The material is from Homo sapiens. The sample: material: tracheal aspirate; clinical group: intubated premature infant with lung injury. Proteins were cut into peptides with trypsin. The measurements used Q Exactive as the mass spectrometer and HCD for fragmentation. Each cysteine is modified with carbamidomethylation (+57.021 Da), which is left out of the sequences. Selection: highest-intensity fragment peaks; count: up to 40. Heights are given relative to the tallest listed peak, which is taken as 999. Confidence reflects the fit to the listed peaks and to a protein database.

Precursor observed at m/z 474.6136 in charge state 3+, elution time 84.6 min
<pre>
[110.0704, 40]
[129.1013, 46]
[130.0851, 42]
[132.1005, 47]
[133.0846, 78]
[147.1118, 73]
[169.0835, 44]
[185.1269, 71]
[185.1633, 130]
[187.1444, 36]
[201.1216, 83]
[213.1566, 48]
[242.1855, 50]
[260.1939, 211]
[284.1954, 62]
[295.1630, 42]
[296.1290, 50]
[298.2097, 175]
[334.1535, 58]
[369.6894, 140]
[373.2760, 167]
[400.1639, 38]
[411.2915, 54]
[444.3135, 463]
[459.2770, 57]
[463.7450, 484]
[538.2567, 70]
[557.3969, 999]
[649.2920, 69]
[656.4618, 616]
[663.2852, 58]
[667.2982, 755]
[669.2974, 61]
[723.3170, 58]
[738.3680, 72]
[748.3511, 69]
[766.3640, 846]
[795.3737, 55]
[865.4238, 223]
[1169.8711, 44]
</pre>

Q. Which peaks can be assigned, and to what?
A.
mz,ion
147.1118,y(1) +K
260.1939,y(2) +L
373.2760,y(3) +L
187.1444,y(3)(2+)
444.3135,y(4) +A
557.3969,y(5) +L
656.4618,y(6) +V
296.1290,b(3) +TGH
538.2567,b(5) +LE
667.2982,b(6) +E
334.1535,b(6)(2+)
766.3640,b(7) +V
865.4238,b(8) +V
129.1013,y(1)-H2O
130.0851,y(1)-NH3
242.1855,y(2)-H2O
649.2920,b(6)-H2O
748.3511,b(7)-H2O
738.3680,a(7)
185.1269,internal LA
185.1633,internal VL-CO
213.1566,internal VL
284.1954,internal VLA
298.2097,internal LAL
411.2915,internal LALL
110.0704,immonium H

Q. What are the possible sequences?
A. TGHLEEVVLALLK
Assignment confidence: secure, 99%
Also possible: none

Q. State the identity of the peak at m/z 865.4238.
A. The ion observed at m/z 865.4238 is b(8). It represents the first 8 residues (TGHLEEVV), charge 1+.

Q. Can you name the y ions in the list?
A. y1, y2, y3, y4, y5 and y6.